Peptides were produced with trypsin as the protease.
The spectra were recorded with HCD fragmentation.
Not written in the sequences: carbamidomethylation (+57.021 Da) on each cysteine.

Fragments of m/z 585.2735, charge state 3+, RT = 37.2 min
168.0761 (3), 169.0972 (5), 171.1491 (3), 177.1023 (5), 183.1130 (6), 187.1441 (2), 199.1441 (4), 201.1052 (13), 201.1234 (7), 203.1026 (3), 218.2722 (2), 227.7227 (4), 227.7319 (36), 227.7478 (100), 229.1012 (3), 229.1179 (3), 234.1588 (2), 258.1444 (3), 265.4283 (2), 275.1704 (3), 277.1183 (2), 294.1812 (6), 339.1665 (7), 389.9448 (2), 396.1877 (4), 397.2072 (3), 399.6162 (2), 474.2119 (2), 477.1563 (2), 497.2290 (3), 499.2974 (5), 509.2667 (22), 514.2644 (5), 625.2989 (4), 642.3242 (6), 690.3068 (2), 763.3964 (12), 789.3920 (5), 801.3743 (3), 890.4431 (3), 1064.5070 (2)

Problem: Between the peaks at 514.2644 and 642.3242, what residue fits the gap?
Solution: The difference is 128.0598, which corresponds to glutamine (Q), residue mass 128.0586.

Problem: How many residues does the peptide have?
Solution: Its length is 15 residues.

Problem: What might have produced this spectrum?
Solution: EVQGFESSTFQGYFK
Assignment confidence: confident

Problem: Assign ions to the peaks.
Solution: 201.1234 [a2] | 229.1179 [b2] | 294.1812 [y2] | 339.1665 [b3-18] | 396.1877 [b4-18] | 514.2644 [y4] | 625.2989 [y5-17] | 642.3242 [y5] | 690.3068 [b6] | 789.3920 [y6] | 890.4431 [y7] | 1064.5070 [y9]

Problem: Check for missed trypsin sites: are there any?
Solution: Zero.